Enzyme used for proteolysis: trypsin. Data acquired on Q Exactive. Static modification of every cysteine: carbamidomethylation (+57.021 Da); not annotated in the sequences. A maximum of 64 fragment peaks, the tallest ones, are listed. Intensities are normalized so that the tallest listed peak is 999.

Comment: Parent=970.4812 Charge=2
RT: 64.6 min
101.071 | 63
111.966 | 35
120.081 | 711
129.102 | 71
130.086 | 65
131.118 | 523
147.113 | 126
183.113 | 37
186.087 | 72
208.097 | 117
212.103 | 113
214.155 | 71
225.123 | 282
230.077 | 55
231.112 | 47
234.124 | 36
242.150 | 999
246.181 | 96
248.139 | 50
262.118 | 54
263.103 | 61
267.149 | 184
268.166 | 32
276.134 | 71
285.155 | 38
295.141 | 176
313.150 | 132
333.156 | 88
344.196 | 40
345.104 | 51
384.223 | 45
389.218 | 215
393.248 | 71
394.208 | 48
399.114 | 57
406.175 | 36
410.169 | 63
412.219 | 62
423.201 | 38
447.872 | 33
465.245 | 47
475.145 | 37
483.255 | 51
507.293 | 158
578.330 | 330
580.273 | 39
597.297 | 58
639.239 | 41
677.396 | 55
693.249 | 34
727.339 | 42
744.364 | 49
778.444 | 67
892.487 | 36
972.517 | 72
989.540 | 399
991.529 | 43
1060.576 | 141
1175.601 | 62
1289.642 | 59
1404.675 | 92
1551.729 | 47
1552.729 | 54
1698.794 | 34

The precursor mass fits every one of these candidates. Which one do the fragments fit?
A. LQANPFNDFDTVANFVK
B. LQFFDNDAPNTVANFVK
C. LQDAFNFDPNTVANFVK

Best fit: B
The matched b and y ions number 9 for A, 17 for B and 11 for C.

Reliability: high
Peaks accounted for: 147.113 (y1), 246.181 (y2), 393.248 (y3), 507.293 (y4), 578.330 (y5), 677.396 (y6), 778.444 (y7), 892.487 (y8), 989.540 (y9), 1060.576 (y10), 1175.601 (y11), 1289.642 (y12), 1404.675 (y13), 1551.729 (y14), 1698.794 (y15), 242.150 (b2), 389.218 (b3), 129.102 (y1-H2O), 130.086 (y1-NH3), 972.517 (y9-NH3), 225.123 (b2-NH3), 214.155 (a2), 186.087 (AN internal), 212.103 (PN internal), 230.077 (DN internal), 234.124 (NF-CO internal), 248.139 (QF-CO internal), 262.118 (NF internal), 263.103 (FD internal), 267.149 (FF-CO internal), 276.134 (QF internal), 285.155 (VAN internal), 295.141 (FF internal), 313.150 (PNT internal), 333.156 (ANF internal), 345.104 (DND internal), 410.169 (FFD internal), 412.219 (PNTV internal), 423.201 (QFF internal), 483.255 (PNTVA internal), 597.297 (PNTVAN internal), 101.071 (Imm-Q), 120.081 (Imm-F), 1552.729 (y14+i)